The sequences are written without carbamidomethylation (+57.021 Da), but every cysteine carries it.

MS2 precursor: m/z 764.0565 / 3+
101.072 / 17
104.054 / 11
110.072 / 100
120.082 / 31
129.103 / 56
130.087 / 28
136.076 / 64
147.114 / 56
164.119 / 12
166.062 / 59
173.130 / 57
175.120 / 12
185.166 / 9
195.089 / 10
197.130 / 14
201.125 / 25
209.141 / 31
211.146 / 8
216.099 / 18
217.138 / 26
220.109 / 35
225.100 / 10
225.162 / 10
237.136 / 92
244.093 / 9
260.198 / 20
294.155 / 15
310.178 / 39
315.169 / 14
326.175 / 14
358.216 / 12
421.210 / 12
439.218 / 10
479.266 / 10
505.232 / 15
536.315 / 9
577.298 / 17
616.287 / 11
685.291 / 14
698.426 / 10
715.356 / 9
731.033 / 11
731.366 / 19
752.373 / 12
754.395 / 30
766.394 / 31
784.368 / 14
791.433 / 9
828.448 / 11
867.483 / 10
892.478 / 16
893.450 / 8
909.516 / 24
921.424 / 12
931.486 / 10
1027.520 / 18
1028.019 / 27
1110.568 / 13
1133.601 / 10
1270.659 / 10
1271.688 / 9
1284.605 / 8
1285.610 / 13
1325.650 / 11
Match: VHGFLDDHVHSHPLFIEYK (prob. 0.99)
PTMs: none | Mass error: +6.4 ppm | Explained intensity: 56% | Backbone bonds with an ion: 11 of 18 | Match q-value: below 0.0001 | Source protein: Uncharacterized protein (CAALFM_CR05200CA, Q59KQ3) | Measured neutral mass: 2289.148 Da | Order not shown by the fragments: F4-D7, S11-H12, P13-I16
Peak annotations:
immonium H	110.072
immonium F	120.082
y1-18	129.103
y1-17	130.087
immonium Y	136.076
y1	147.114
internal-HG	195.089
a2	209.141
internal-PL	211.146
y3^2	220.109
internal-HS	225.100
b2	237.136
b3	294.155
y2	310.178
internal-PLF	358.216
y3-18	421.210
y3	439.218
y18^3	731.033
y18^3 iso1	731.366
b7	784.368
y7-17	892.478
y7	909.516
b8	921.424
y17^2	1027.520
y17^2 iso1	1028.019
y9	1133.601
y10	1270.659

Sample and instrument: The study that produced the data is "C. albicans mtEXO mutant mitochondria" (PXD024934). Source organism: Candida albicans. Proteins were proteolysed with trypsin. Instrument: LTQ Orbitrap Elite (fragmentation by HCD).